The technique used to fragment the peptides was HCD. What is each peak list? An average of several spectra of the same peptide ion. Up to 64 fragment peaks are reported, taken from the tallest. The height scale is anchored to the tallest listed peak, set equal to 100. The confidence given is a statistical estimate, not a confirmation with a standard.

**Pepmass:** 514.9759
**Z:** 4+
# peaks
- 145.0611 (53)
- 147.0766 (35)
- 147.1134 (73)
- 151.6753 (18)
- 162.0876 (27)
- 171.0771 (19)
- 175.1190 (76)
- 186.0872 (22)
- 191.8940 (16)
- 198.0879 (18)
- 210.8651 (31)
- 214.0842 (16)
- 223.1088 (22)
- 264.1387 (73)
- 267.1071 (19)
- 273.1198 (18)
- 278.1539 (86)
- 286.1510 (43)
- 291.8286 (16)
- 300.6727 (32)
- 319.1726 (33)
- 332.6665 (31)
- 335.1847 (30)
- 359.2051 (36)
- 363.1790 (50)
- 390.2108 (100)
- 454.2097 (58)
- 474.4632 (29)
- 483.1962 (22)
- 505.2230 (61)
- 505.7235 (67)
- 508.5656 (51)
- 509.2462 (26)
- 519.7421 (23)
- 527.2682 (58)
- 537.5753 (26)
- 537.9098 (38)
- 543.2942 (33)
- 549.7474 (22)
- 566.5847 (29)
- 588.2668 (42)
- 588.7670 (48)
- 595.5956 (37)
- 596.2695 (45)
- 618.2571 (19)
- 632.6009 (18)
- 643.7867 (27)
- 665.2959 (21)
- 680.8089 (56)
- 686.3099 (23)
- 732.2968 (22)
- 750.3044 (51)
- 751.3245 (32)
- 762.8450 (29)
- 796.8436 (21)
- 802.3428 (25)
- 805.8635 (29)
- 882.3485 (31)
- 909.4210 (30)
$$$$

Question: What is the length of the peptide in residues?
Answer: 20 residues in total.

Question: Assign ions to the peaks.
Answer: 175.1190 is y1 +R; 319.1726 is y3 +SG; 390.2108 is y4 +A; 527.2682 is y5 +H; 264.1387 is y5^2+; 332.6665 is y6^2+ +H; 909.4210 is y9 +SAS; 519.7421 is y10^2+ +E; 588.2668 is y11^2+ +H; 680.8089 is y13^2+ +GQ; 454.2097 is y13^3+; 508.5656 is y14^3+ +Y; 805.8635 is y15^2+ +S; 537.5753 is y15^3+; 566.5847 is y16^3+ +S; 595.5956 is y17^3+ +S; 145.0611 is b2 +SG; 273.1198 is b3 +Q; 618.2571 is b12^2+; 643.7867 is y12-NH3^2+; 796.8436 is y15-H2O^2+; 686.3099 is precursor^3+; 186.0872 is internal GQ; 267.1071 is internal HE; 537.9098 is y15^3+ isotope; 588.7670 is y11^2+ isotope

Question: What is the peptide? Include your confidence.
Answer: SGQSSSYGQHESASHHASGR
Estimated confidence: 0.99

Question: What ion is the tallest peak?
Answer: You are looking at y4 at m/z 390.2108, which corresponds to the last 4 residues (ASGR), charge 1+.

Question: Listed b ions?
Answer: b2, b3 and b12.

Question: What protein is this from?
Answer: Hornerin (HRNR, Q86YZ3), residues 861 to 880.